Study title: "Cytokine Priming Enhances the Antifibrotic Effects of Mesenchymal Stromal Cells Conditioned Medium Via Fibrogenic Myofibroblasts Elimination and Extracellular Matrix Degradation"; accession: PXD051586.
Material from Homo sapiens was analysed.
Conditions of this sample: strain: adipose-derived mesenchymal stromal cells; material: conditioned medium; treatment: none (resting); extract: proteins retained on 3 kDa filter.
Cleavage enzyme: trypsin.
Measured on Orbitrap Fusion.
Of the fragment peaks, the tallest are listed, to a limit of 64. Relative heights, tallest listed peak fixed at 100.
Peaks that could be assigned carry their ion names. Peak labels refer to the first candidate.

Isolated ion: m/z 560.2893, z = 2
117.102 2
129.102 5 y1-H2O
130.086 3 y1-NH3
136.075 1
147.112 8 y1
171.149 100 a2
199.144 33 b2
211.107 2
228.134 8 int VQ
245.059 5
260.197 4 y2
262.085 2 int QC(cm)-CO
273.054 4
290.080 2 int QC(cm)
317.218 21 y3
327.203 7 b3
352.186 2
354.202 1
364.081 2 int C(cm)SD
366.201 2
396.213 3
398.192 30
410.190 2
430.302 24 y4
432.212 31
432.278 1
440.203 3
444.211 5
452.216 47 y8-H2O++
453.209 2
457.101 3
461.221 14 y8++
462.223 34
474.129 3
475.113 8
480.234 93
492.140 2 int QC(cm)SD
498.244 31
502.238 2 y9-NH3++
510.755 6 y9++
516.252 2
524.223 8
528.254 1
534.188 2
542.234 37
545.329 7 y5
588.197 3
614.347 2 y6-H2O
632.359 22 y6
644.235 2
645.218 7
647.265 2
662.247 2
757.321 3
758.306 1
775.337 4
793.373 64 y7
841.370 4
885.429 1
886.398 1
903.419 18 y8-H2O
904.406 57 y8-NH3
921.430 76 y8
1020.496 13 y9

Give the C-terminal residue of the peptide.
Lysine (K).

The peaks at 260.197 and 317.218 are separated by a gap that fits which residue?
The peaks are 57.021 apart, matching glycine (G) with residue mass 57.021.

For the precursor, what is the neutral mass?
Multiplying (m/z − 1.00728) by 2 gives a neutral mass of 1118.564 Da.

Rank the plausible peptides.
VVQC(cm)SDLGLK
Confidence: almost certain, 99%